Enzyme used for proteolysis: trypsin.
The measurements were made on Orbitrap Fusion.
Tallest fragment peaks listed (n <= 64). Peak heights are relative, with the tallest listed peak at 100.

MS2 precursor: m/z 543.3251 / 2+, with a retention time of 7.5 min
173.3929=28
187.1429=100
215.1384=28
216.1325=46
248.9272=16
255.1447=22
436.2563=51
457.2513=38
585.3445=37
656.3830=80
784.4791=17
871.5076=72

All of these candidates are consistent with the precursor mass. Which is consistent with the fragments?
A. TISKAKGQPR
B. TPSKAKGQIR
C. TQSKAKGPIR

TISKAKGQPR, candidate A.

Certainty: 99%
Identified fragments: 457.2513 y4, 585.3445 y5, 656.3830 y6, 784.4791 y7, 871.5076 y8, 436.2563 y8++, 215.1384 b2, 255.1447 y2-NH3, 187.1429 a2, 216.1325 internal SK